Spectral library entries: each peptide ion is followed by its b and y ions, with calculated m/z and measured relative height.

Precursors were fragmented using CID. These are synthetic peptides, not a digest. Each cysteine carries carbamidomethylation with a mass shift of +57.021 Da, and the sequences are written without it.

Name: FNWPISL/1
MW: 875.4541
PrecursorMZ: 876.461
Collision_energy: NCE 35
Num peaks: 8
262.1186 1 b2
429.2708 100 y4
448.1979 13 b3
545.2507 5 b4
615.3501 68 y5
658.3348 32 b5
729.3930 2 y6
745.3668 45 b6

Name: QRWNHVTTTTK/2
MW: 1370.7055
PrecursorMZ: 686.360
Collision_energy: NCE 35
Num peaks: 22
248.1605 15 y2
349.2082 23 y3
361.6777 8 b5 2+
411.2119 8 b6 2+
450.2558 38 y4
461.7357 15 b7 2+
471.2463 15 b3
512.2596 8 b8 2+
551.3035 100 y5
562.7834 15 b9 2+
585.2892 31 b4
613.3073 69 b10 2+
622.3307 92 y10 2+
650.3719 46 y6
722.3481 31 b5
787.4308 23 y7
821.4165 92 b6
922.4642 31 b7
1023.5119 8 b8
1087.5531 23 y9
1124.5596 15 b9
1225.6073 8 b10

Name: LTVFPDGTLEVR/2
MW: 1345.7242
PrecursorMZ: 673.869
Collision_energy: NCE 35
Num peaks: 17
215.1390 2 b2
274.1874 3 y2
314.2074 5 b3
403.2299 2 y3
443.7351 23 y8 2+
461.2758 18 b4
516.3140 2 y4
517.2693 28 y9 2+
558.3286 1 b5
566.8035 9 y10 2+
617.3617 4 y5
789.4101 5 y7
886.4629 100 y8
1033.5312 31 y9
1073.5514 2 b10
1132.5997 13 y10
1172.6198 1 b11

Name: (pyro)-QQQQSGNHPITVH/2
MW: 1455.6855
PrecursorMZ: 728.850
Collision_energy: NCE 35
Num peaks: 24
240.0979 10 b2
255.1452 9 y2
352.1979 1 y6 2+
356.1928 23 y3
368.1565 22 b3
469.2769 4 y4
481.2462 2 y9 2+
496.2150 15 b4
545.2755 4 y10 2+
566.3297 100 y5
583.2471 20 b5
601.7811 8 b11 2+
609.3047 4 y11 2+
703.3886 22 y6
754.3115 2 b7
817.4315 9 y7
874.4530 41 y8
891.3704 97 b8
961.4850 46 y9
988.4232 2 b9
1089.5436 5 y10
1101.5072 47 b10
1202.5549 14 b11
1301.6233 78 b12